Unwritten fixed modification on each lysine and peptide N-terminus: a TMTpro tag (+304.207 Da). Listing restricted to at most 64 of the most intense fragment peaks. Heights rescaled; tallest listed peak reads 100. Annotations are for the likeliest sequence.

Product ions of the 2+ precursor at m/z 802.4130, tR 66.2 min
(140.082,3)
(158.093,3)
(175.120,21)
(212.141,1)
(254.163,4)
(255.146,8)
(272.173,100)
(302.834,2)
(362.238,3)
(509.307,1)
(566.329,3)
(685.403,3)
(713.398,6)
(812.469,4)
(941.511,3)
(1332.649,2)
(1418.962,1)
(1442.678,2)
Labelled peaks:
  158.093 y1-NH3
  175.120 y1
  254.163 y2-H2O
  255.146 y2-NH3
  272.173 y2
  362.238 b1
  509.307 b2
  566.329 b3
  685.403 a4
  713.398 b4
  812.469 b5
  941.511 b6
  1332.649 b9
Putative IDs:
  GFGFVEFEDPR 0.99
Modified residues: only the fixed ones
Formula: C69[13C]7H107N15[15N]2O21
Theoretical neutral mass: 1602.8003 Da
Cleavages seen: 8 of 10
From protein: Serine/arginine-rich splicing factor 5 (Srsf5, O35326)
Order taken from the database: F7-D9

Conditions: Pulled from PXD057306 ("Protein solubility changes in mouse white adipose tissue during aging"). The sample derives from Mus musculus. Recorded for this sample: run type: fraction series; material: white adipose tissue; fraction: basic pH reverse phase fraction 34. Proteins were cut into peptides with trypsin. These are HCD spectra acquired on Q Exactive HF.